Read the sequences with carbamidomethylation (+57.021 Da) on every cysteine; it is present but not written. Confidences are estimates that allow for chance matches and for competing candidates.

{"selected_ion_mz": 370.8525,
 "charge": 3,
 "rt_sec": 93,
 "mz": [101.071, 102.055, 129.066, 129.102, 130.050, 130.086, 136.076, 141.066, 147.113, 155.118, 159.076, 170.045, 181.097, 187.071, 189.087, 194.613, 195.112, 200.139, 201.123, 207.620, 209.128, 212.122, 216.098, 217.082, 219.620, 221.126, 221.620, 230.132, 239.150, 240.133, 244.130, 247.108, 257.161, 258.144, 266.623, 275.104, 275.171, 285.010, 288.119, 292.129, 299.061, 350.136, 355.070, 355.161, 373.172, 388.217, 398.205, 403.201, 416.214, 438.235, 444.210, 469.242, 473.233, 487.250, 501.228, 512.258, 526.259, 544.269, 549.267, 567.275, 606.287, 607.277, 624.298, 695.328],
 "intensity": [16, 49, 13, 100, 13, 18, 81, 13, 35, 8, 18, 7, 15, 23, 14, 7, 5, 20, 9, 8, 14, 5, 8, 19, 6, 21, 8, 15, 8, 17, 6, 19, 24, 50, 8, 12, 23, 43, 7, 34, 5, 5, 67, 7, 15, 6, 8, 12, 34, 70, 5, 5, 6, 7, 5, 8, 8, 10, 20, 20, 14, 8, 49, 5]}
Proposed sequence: AKSEAGEYQK (confidence 99%)
Modified residues: none; Theoretical neutral mass: 1109.5353 Da; Share of listed intensity explained: 68%; Precursor neutral mass: 1109.536 Da
Fragment ions: 147.113 -> y1; 275.171 -> y2; 438.235 -> y3; 219.620 -> y3++; 567.275 -> y4; 624.298 -> y5; 695.328 -> y6; 200.139 -> b2; 416.214 -> b4; 487.250 -> b5; 244.130 -> b5++; 544.269 -> b6; 129.102 -> y1-H2O; 130.086 -> y1-NH3; 257.161 -> y2-H2O; 258.144 -> y2-NH3; 549.267 -> y4-H2O; 606.287 -> y5-H2O; 607.277 -> y5-NH3; 398.205 -> b4-H2O; 469.242 -> b5-H2O; 526.259 -> b6-H2O; 388.217 -> a4; 129.066 -> int(AG); 159.076 -> int(GE-CO); 187.071 -> int(GE); 189.087 -> int(SE-CO); 217.082 -> int(SE); 288.119 -> int(SEA); 292.129 -> int(YQ); 350.136 -> int(GEY); 101.071 -> immonium Q; 102.055 -> immonium E; 136.076 -> immonium Y

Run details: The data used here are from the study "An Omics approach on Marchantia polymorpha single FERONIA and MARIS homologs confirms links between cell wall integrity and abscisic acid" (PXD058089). Taxonomy: Marchantia polymorpha. Sample conditions: run type: fraction series; material: thallus with rhizoids; pooled conditions: Tak-1, Tak-2, Mpfer-1, Mpmri-1; extract: strong cation exchange fractionation; fraction: SCX fraction 7. Peptides were generated by digestion with trypsin. Instrument: Q Exactive Plus; fragmentation: HCD.